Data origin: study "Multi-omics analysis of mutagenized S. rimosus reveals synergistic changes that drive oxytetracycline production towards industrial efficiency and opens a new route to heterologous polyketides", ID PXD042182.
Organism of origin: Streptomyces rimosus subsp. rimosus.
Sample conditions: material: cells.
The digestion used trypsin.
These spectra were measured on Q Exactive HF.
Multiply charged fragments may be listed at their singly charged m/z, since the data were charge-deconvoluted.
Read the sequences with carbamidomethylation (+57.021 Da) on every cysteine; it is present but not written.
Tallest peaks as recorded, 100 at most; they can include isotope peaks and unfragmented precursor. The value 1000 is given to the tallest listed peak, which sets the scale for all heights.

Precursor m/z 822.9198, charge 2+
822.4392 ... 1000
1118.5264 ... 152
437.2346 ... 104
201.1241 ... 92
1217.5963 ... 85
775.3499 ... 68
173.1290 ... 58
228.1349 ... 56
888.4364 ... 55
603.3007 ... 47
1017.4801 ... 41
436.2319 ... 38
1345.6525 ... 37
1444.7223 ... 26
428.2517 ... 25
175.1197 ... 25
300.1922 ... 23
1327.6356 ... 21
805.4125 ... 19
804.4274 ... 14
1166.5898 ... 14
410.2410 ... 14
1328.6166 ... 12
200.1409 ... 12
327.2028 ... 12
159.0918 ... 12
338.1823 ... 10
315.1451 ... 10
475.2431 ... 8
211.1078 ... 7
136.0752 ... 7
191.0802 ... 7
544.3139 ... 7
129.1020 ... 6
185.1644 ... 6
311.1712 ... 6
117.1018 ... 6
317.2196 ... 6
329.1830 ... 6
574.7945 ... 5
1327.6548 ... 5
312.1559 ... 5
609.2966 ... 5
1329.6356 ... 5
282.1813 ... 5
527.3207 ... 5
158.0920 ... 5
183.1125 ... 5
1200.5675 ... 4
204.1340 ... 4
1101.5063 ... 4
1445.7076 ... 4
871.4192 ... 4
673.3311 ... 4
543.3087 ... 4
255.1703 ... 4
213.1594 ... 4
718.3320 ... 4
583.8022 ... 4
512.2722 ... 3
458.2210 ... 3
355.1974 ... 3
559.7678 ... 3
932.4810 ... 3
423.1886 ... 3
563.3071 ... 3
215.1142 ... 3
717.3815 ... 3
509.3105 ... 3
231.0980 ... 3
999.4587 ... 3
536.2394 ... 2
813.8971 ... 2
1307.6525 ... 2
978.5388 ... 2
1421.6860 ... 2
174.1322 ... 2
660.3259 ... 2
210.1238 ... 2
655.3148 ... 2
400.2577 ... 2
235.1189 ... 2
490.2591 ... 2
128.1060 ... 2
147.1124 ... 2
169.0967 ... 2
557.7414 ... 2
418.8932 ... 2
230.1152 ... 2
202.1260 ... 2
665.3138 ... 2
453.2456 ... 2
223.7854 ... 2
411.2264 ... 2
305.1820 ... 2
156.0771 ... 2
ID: TVVQVTELGDQHYR, 99%
Elemental formula: C71H113N21O24; Calculated mass: 1643.8267 Da; Explained intensity: 41%; Protein match: Secreted protein (SRIMR7_14805, A0ABY3YZE5); Position in protein: 263-276; Order taken from the database: T1-V2
Marked peaks: y1 = 175.12; y2 = 338.18; y3 = 475.24; y4 = 603.30; y5 = 718.33; y6 = 775.35; y7 = 888.44; y8 = 1017.48; y9 = 1118.53; y9^2+ = 559.77; y10 = 1217.60; y10^2+ = 609.30; y11 = 1345.65; y11^2+ = 673.33; y12 = 1444.72; b2 = 201.12; b3 = 300.19; b4 = 428.25; b5 = 527.32; b12 = 1307.65; y1-17 = 158.09; y3-17 = 458.22; y8-18 = 999.46; y9-17 = 1101.51; y10-17 = 1200.57; y11-18 = 1327.64; y11-17 = 1328.62; b2-18 = 183.11; b3-18 = 282.18; b4-18 = 410.24; b4-17 = 411.23; b5-18 = 509.31; a2 = 173.13; a4 = 400.26; int. VQ-28 = 200.14; int. VQ = 228.13; int. TE = 231.10; int. QVT-18 = 311.17; int. VVQ = 327.20; int. QVT = 329.18; Y immonium = 136.08; a2 isotope = 174.13; b2 isotope = 202.13